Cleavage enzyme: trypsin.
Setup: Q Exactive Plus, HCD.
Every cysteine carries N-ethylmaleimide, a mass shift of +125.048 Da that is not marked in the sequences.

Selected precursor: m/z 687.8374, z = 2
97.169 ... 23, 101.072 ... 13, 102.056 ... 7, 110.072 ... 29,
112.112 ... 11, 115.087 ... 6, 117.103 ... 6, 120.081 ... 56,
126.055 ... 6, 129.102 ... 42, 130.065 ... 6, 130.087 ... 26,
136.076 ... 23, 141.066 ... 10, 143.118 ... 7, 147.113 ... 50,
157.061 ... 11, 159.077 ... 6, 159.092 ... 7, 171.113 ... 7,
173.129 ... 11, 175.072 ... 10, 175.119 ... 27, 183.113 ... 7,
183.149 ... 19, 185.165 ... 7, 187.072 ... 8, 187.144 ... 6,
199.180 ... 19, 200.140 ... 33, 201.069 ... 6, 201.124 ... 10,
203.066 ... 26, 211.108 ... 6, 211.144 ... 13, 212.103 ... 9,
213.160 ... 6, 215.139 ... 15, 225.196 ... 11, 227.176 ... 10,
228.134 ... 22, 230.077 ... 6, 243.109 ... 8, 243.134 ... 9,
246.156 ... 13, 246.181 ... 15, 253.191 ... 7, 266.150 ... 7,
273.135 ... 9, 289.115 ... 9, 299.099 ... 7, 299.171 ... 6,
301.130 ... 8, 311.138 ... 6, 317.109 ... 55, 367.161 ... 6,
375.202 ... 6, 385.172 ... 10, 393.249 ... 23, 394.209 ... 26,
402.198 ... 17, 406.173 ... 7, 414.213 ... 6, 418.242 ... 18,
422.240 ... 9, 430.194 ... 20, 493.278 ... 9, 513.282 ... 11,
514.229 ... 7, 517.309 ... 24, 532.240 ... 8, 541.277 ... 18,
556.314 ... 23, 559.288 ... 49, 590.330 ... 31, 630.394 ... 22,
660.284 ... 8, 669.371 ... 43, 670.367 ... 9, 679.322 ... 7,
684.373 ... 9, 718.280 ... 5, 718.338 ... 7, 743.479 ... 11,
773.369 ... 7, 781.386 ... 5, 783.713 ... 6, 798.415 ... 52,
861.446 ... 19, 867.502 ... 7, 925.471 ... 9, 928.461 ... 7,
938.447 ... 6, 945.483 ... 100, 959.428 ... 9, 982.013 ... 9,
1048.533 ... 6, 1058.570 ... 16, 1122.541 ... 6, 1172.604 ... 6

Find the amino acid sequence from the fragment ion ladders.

The precursor m/z of 687.8374 at charge 2+ translates to a neutral mass of 1373.660 Da.

y series, read from the C-terminus, starting from water plus a proton (19.018):
y1 147.113: +128.095 = K
y2 246.181: +99.068 = V
y3 393.249: +147.068 = F
y4 556.314: +163.065 = Y
y5 684.373: +128.059 = Q
y6 798.415: +114.042 = N
y7 945.483: +147.068 = F
y8 1058.570: +113.087 = L/I
y9 1172.604: +114.034 = N
Whole peptide (MH+) minus the last y ion: 202.06 = perhaps A + M, or D + S (order unknown)

b series (read from the N-terminus; start 1.007, a proton):
b2 203.066: +202.059 = perhaps A + M, or D + S (order unknown)
b3 317.109: +114.043 = N
b4 430.194: +113.085 = L/I

What the steps support is [gap 202.059]NLFNQYFVK; they leave the rest open. Each L may be isoleucine.

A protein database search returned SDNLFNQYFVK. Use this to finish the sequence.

202.059 Da is SD, whose residues add up to 202.059.
Peptide mass: 1373.662 Da (calculated).

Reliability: 0.99
What each peak is:
m/z 147.11: y1
m/z 246.18: y2
m/z 393.25: y3
m/z 556.31: y4
m/z 684.37: y5
m/z 798.42: y6
m/z 945.48: y7
m/z 1058.57: y8
m/z 1172.60: y9
m/z 203.07: b2
m/z 317.11: b3
m/z 430.19: b4
m/z 129.10: y1-18
m/z 130.09: y1-17
m/z 781.39: y6-17
m/z 928.46: y7-17
m/z 299.10: b3-18
m/z 175.07: a2
m/z 289.12: a3
m/z 402.20: a4
m/z 679.32: prec-17^2+
m/z 375.20: int NLF
m/z 406.17: int NQY
m/z 101.07: Q immonium
m/z 120.08: F immonium
m/z 136.08: Y immonium